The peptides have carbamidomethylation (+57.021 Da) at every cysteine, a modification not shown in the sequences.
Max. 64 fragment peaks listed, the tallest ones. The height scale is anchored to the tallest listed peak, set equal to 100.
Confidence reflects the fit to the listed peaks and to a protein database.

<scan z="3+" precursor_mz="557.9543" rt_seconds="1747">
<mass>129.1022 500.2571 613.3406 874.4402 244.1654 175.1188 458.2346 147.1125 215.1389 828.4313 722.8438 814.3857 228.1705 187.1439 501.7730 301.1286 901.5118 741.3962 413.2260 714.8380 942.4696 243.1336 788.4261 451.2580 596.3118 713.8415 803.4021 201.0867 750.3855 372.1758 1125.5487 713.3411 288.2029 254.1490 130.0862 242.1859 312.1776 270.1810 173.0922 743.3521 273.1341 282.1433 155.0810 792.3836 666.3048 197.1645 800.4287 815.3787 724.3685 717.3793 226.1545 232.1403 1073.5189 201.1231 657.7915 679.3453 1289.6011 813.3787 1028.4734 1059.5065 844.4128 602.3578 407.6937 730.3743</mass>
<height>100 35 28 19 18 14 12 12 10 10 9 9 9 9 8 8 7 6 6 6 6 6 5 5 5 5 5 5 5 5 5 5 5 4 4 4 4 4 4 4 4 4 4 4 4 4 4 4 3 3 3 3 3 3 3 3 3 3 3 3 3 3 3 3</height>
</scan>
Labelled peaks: y1 +R = 175.1188 | y2 +H = 312.1776 | y3 +T = 413.2260 | y4 +S = 500.2571 | y5 +L = 613.3406 | y6 +Q = 741.3962 | y7 +S = 828.4313 | y8 +N = 942.4696 | y9 +M = 1073.5189 | y11++ +EE = 666.3048 | y12++ +I = 722.8438 | b2 +VK = 228.1705 | b6 = 730.3743 | b7 +N = 844.4128 | b9 +SQ = 1059.5065 | y5-NH3 = 596.3118 | y6-NH3 = 724.3685 | y11-NH3++ = 657.7915 | y12-H2O++ = 713.8415 | int. IEE = 372.1758
Best candidate: VKIEEMNSQLSTHR
Estimated confidence: 98%
Modified residues: none; Monoisotopic mass: 1670.8410 Da; Precursor mass error: +0.0 ppm; Matched intensity: 32%; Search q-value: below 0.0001; Organism: Nasonia vitripennis; Residues whose order the peaks leave open: V1-K2

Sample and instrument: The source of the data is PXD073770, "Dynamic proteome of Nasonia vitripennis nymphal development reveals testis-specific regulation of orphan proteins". Taxonomy: Nasonia vitripennis. Digestion of the proteins employed trypsin. MS/MS acquired on Q Exactive HF.